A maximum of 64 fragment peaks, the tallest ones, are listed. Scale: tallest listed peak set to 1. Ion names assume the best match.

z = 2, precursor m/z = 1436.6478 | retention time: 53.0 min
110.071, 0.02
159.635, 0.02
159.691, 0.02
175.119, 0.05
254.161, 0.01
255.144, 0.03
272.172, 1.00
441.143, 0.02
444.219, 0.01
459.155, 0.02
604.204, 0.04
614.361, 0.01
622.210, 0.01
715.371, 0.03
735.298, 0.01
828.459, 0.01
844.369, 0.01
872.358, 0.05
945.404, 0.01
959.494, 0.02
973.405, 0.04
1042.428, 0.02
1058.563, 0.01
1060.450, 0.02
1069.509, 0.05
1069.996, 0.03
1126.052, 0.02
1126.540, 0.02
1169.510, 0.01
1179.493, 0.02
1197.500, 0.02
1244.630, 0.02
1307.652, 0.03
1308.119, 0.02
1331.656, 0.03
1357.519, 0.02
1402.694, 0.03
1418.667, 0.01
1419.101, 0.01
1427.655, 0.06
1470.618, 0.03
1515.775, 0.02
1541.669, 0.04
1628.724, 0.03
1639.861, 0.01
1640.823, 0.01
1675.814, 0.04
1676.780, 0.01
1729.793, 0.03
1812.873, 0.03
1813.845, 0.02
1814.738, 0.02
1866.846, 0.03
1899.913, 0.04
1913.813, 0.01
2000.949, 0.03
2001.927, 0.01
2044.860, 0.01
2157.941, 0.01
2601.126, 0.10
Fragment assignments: immonium H (110.071), y1 (175.119), y2-H2O (254.161), y2-NH3 (255.144), y2 (272.172), b4-H2O (441.143), y4 (444.219), b4 (459.155), b5-H2O (604.204), b5 (622.210), y7 (715.371), b6 (735.298), y8 (828.459), a7 (844.369), b7 (872.358), y9 (959.494), b8 (973.405), b9-H2O (1042.428), y10 (1058.563), b9 (1060.450), y20++ (1069.509), y21++ (1126.052), a10 (1169.510), b10-H2O (1179.493), b10 (1197.500), y12 (1244.630), y24++ (1307.652), y13 (1331.656), b11 (1357.519), y14 (1402.694), prec-H2O++ (1427.655), b12 (1470.618), y15 (1515.775), b13 (1541.669), y16 (1675.814), y17 (1812.873), b16 (1814.738), y18 (1899.913), b17 (1913.813), y19 (2000.949), b18 (2044.860), b19 (2157.941), b24 (2601.126)
Best hit: C[+39.9949]DLSYLHTSHC[+57.0215]LASGEVMISALGDPR [70%]

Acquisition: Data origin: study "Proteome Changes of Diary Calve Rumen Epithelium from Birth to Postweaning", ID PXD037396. This one is from Bos taurus. Conditions of this sample: strain: Holstein; material: rumen epithelium. Digestion of the proteins employed trypsin. Instrument used: Q Exactive HF. Fragmentation used: HCD.